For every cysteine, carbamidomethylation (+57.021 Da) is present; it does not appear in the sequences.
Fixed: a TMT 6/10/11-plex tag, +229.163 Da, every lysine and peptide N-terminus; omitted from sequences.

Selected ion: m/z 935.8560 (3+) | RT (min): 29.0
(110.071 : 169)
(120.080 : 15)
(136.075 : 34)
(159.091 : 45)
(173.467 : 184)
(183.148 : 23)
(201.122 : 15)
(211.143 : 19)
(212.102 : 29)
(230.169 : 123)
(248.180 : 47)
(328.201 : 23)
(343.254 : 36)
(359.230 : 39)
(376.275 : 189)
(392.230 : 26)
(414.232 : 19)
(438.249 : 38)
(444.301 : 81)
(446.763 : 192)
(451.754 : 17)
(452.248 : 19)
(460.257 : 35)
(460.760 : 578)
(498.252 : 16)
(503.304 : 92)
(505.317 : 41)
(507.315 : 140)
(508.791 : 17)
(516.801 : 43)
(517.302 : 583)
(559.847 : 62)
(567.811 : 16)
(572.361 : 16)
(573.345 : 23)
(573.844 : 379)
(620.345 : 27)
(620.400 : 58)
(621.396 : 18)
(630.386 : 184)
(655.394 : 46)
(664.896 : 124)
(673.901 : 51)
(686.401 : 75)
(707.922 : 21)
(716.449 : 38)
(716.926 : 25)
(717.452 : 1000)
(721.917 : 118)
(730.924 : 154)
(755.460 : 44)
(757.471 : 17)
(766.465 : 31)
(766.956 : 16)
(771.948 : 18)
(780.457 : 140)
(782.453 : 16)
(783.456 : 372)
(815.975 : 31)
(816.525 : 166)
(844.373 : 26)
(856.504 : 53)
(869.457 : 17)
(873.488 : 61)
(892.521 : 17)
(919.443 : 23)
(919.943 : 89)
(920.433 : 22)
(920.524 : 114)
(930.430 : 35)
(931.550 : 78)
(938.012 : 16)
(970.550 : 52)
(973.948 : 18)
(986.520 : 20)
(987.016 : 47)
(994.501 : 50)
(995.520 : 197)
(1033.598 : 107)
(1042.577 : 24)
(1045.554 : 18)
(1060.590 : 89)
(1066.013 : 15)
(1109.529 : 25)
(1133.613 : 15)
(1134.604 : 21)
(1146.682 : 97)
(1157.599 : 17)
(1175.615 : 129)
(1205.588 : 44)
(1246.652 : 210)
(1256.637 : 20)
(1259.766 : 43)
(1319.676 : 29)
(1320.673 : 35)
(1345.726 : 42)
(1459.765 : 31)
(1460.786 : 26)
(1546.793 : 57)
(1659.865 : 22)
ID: LTPNQHLILSNVADEDVPLMK
Match confidence: 99%
Close rivals: none close
Mods: only the fixed ones | Chemical formula: C119[13C]8H211N29[15N]2O37S | Calculated monoisotopic mass: 2804.5512 Da | Mass error: -1.8 ppm | Share of listed intensity explained: 76% | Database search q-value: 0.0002 | From protein: Sulfite reductase [NADPH] subunit beta (CTHT_0039450, G0S4A2) | Order not fixed by the main ion series: P3-N4
Matched peaks: y1 = 376.275 | y2 = 507.315 | y3 = 620.400 | y4 = 717.452 | y4++ = 359.230 | y5 = 816.525 | y6 = 931.550 | y7 = 1060.590 | y8 = 1175.615 | y9 = 1246.652 | y10 = 1345.726 | y11 = 1459.765 | y12 = 1546.793 | y13 = 1659.865 | b1 = 343.254 | b2 = 444.301 | b4 = 655.394 | b5 = 783.456 | b6++ = 460.760 | b7 = 1033.598 | b7++ = 517.302 | b8 = 1146.682 | b8++ = 573.844 | b9 = 1259.766 | b9++ = 630.386 | b10++ = 673.901 | b11++ = 730.924 | b12++ = 780.457 | b13++ = 815.975 | b14++ = 873.488 | b15++ = 938.012 | b16++ = 995.520 | y7-H2O = 1042.577 | y8-H2O = 1157.599 | b6-H2O++ = 451.754 | b6-NH3++ = 452.248 | b7-NH3++ = 508.791 | b10-H2O++ = 664.896 | b11-H2O++ = 721.917 | b12-NH3++ = 771.948 | b16-H2O++ = 986.520 | b16-NH3++ = 987.016 | a5 = 755.460 | internal PL-CO = 183.148 | internal LS = 201.122 | internal PL = 211.143 | internal PN = 212.102 | internal LSNV = 414.232 | immonium H = 110.071 | cleaved tag = 230.169

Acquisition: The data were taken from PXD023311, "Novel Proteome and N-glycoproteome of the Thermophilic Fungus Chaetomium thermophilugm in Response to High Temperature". Source organism: Thermochaetoides thermophila. The proteins had been digested by trypsin. MS/MS on Q Exactive Plus, fragmentation by HCD.